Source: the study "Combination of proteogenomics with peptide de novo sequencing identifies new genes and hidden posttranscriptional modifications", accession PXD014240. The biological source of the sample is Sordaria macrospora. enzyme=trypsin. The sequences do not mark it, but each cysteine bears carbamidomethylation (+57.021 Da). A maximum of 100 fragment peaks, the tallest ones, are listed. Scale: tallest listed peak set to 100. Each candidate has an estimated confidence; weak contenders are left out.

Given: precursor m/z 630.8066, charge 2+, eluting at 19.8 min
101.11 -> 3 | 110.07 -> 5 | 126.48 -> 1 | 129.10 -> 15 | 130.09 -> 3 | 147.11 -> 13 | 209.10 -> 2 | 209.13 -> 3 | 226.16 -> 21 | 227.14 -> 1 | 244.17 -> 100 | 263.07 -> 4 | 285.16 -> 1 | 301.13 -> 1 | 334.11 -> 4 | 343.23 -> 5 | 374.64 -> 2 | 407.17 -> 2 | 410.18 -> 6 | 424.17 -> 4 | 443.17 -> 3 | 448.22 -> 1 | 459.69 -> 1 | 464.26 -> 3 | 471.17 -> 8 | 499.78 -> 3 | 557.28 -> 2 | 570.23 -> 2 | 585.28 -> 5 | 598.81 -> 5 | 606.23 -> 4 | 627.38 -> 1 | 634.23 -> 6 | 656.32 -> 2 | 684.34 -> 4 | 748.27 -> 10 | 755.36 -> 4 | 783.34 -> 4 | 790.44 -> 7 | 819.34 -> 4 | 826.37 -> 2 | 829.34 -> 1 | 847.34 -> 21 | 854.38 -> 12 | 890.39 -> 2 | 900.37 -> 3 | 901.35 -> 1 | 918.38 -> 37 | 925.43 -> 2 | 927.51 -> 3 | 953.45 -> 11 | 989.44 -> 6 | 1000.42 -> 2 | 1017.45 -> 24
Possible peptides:
1. M(ox)DAHYNVAVPK | 99%
PTMs: oxidation on M1 | Precursor error: +1.4 ppm | Explained intensity: 93% | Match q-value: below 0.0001 | Protein match: Uncharacterized protein (SMACR_05340, A0A8S8ZSR6) | Species: Sordaria macrospora
Fragment ions:
147.11	y1
244.17	y2
343.23	y3
627.38	y6
790.44	y7
927.51	y8
464.26	y8++
499.78	y9++
557.28	y10++
263.07	b2
334.11	b3
471.17	b4
634.23	b5
748.27	b6
374.64	b6++
847.34	b7
424.17	b7++
918.38	b8
459.69	b8++
1017.45	b9
129.10	y1-H2O
130.09	y1-NH3
226.16	y2-H2O
227.14	y2-NH3
407.17	b4-CH4SO
570.23	b5-CH4SO
783.34	b7-CH4SO
829.34	b7-H2O
854.38	b8-CH4SO
900.37	b8-H2O
901.35	b8-NH3
953.45	b9-CH4SO
1000.42	b9-NH3
443.17	a4
606.23	a5
819.34	a7
890.39	a8
989.44	a9
598.81	prec-CH4SO++
209.10	int AH
301.13	int HY
448.22	int YNVA
101.11	imm K
110.07	imm H